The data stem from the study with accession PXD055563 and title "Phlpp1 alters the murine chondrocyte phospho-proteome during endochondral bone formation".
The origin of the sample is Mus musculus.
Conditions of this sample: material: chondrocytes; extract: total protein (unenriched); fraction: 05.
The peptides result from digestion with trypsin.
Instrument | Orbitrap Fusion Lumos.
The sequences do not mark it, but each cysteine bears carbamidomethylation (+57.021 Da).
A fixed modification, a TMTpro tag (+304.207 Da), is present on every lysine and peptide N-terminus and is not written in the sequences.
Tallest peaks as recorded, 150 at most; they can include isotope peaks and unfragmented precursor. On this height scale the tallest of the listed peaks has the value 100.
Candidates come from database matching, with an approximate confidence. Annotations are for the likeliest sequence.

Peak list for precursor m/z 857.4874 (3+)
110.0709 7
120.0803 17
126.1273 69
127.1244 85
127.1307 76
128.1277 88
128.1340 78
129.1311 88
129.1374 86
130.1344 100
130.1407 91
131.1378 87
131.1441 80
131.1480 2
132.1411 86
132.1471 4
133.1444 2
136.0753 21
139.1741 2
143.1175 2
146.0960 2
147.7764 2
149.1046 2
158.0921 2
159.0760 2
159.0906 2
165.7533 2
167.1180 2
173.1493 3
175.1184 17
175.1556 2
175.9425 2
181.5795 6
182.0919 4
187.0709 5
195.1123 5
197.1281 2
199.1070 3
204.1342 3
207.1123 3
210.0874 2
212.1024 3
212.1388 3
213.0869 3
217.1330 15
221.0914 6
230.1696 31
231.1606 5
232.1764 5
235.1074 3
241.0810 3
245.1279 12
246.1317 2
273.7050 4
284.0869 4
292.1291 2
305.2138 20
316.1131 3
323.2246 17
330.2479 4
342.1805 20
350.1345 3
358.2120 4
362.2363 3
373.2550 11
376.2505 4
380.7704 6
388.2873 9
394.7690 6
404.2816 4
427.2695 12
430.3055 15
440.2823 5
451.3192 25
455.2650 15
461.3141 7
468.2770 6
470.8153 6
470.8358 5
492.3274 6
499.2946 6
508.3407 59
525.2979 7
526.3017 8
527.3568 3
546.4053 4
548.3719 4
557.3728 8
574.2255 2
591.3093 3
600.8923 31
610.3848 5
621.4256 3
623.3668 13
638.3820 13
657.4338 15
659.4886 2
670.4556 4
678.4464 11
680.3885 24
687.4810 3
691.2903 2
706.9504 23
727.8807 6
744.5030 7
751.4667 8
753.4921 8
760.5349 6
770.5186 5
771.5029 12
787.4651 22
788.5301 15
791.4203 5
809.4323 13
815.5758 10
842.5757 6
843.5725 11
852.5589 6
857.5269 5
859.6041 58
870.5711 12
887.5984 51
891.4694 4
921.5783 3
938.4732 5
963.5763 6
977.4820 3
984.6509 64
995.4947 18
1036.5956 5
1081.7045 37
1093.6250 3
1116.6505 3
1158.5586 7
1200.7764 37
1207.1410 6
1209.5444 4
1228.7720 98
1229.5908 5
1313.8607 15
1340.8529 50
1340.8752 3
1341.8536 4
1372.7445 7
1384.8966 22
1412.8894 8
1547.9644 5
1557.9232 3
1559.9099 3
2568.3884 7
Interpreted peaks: 451.3192 y_1 +K, 508.3407 y_2 +G, 623.3668 y_3 +D, 680.3885 y_4 +G, 809.4323 y_5 +E, 938.4732 y_6 +E, 995.4947 y_7 +G, 1158.5586 y_8 +Y, 1229.5908 y_9 +A, 461.3141 b_1 +R, 231.1606 b_1++, 687.4810 b_3 +II, 788.5301 b_4 +T, 394.7690 b_4++, 887.5984 b_5 +V, 984.6509 b_6 +P, 1081.7045 b_7 +P, 1228.7720 b_8 +F, 1412.8894 b_10 +LA, 706.9504 b_10++, 791.4203 y_5-H2O, 977.4820 y_7-H2O, 557.3728 b_2-NH3, 670.4556 b_3-NH3, 770.5186 b_4-H2O, 771.5029 b_4-NH3, 870.5711 b_5-NH3, 546.4053 a_2, 659.4886 a_3, 760.5349 a_4, 859.6041 a_5, 1200.7764 a_8, 1384.8966 a_10, 159.0760 GE-CO internal, 167.1180 PP-CO internal, 187.0709 GE internal, 195.1123 PP internal, 197.1281 VP internal, 207.1123 AY-CO internal, 217.1330 PF-CO internal, 221.0914 YG internal, 235.1074 AY internal, 245.1279 PF internal, 292.1291 AYG internal, 316.1131 GEE internal, 342.1805 PPF internal, 350.1345 YGE internal, 358.2120 PFL internal, 455.2650 PPFL internal, 526.3017 PPFLA internal, 120.0803 imm(F), 136.0753 imm(Y), 305.2138 intact tag, 126.1273 tag reporter, 127.1244 tag reporter, 127.1307 tag reporter, 128.1277 tag reporter, 128.1340 tag reporter, 129.1311 tag reporter, 129.1374 tag reporter, 130.1344 tag reporter, 130.1407 tag reporter, 131.1378 tag reporter, 131.1441 tag reporter, 131.1480 tag reporter, 132.1411 tag reporter, 132.1471 tag reporter, 133.1444 tag reporter, 246.1317 PF internal iso1
Rank 1: RIITVPPFLAYGEEGDGK
Estimated confidence: 99%
Monoisotopic mass: 2569.4401 Da
Precursor error: +0.1 ppm
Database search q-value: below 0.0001
Species: Mus musculus
Neutral mass: 2569.440 Da
Order not shown by the fragments: none